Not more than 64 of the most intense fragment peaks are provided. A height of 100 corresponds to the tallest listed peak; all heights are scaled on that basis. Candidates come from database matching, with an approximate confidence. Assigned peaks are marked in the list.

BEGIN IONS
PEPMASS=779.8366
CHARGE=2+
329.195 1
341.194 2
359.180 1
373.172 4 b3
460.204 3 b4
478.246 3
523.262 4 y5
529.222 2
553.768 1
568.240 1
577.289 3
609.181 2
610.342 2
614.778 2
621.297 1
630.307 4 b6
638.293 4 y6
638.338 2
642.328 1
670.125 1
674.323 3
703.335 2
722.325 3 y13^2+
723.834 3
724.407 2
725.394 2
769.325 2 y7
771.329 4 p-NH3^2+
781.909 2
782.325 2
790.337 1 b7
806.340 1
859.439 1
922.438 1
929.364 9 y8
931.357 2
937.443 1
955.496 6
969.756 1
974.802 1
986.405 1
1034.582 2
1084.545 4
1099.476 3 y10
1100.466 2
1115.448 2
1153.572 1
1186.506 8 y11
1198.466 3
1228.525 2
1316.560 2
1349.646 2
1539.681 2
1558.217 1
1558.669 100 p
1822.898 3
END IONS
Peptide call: DKESGIC[Carbamidomethyl]MDSGGFR (very high, 99%)
Molecular formula: C62H99N19O24S2
Mass error: +2.2 ppm
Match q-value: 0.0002
Source protein: Secernin-2 (SCRN2, Q96FV2)
Taxon: Homo sapiens
Neutral mass: 1557.659 Da
Order not fixed by the main ion series: K2-E3, G5-I6, S10-R14

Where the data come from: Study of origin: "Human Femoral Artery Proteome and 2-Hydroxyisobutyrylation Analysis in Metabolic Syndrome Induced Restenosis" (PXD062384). Sample organism: Homo sapiens. Digested with trypsin. Acquisition was done on timsTOF Pro. Processing: isotope clusters collapsed and converted to charge 1; other peaks left as measured.